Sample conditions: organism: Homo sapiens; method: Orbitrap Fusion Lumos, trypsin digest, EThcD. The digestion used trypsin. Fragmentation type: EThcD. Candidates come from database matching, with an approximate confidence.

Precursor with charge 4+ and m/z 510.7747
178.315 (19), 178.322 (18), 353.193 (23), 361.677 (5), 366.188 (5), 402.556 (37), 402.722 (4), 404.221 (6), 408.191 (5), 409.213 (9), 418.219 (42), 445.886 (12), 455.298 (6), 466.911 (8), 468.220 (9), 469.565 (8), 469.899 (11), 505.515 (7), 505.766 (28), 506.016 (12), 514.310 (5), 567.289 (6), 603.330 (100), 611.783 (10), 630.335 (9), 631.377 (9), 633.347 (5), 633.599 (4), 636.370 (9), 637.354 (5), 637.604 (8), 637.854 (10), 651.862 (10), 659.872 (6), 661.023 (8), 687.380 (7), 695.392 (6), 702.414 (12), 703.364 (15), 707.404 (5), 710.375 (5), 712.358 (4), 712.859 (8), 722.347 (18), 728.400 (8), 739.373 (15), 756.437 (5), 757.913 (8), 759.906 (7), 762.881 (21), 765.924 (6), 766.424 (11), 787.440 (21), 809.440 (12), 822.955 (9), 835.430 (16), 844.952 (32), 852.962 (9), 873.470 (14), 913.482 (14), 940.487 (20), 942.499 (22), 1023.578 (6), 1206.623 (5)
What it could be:
1. TPHDVTALPAWQALVQHR 99%
Mods: none
Elemental formula: C92H142N28O25
Calculated monoisotopic mass: 2039.0701 Da
Precursor error: -0.2 ppm
Share of listed intensity explained: 55%
Backbone bonds with an ion: 13 of 17
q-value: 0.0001
Ions assigned: {"603.330": "y10++", "418.219": "b8++", "402.556": "y10+++", "844.952": "z15++", "353.193": "c3+", "787.440": "z14++", "722.347": "b7+", "835.430": "b8+", "703.364": "c13++", "739.373": "c7+", "873.470": "c16++", "913.482": "z16++", "809.440": "c15++", "651.862": "z11++", "468.220": "c4+", "636.370": "z5+", "852.962": "y15++", "409.213": "b8-H2O++", "759.906": "c14++", "687.380": "z12++", "567.289": "c5+", "659.872": "y11++", "695.392": "y12++", "361.677": "b7++", "1206.623": "c11+", "707.404": "z6+"}